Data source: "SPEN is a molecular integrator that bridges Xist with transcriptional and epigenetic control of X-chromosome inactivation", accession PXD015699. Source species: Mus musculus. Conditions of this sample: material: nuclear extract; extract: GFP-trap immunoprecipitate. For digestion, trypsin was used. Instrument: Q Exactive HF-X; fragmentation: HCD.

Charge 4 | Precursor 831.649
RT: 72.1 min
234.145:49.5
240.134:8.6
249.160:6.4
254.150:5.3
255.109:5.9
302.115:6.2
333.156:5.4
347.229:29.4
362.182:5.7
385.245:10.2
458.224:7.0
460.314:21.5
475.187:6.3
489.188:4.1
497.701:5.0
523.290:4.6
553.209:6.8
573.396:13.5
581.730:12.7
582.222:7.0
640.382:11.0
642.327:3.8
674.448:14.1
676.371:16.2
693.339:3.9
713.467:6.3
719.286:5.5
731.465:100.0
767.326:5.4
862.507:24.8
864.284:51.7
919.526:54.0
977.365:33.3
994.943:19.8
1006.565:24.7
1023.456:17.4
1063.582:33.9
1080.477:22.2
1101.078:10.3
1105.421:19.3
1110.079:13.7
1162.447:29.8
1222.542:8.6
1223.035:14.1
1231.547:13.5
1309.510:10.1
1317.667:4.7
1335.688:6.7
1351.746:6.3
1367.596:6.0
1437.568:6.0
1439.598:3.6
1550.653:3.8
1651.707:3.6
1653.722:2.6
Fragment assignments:
234.145,y2
347.229,y3
460.314,y4
573.396,y5
674.448,y6
731.465,y7
862.507,y8
919.526,y9
1006.565,y10
1063.582,y11
1335.688,y15
1110.079,y23++
240.134,b2
864.284,b8
977.365,b9
489.188,b9++
1105.421,b10
553.209,b10++
1162.447,b11
581.730,b11++
1309.510,b12
1437.568,b13
719.286,b13++
1550.653,b14
1651.707,b15
994.943,b18++
1023.456,b19++
1080.477,b21++
1231.547,b25++
523.290,y11-H2O++
1317.667,y15-H2O
1101.078,y23-H2O++
767.326,b14-NH3++
1222.542,b25-H2O++
1223.035,b25-NH3++
1367.596,b28-NH3++
333.156,int(QGF)
385.245,int(GTLL)
Leading candidate: KE[Dehydrated]SESCDCLQGFQLTHSLGGGTGSGMGTLLISK
P(correct): 0.35
Not ruled out: KESE[Dehydrated]SCDCLQGFQLTHSLGGGTGSGMGTLLISK 0.15; KESES[Dehydrated]CDCLQGFQLTHSLGGGTGSGMGTLLISK 0.15; KES[Dehydrated]ESCDCLQGFQLTHSLGGGTGSGMGTLLISK 0.15
Measured neutral mass: 3322.567 Da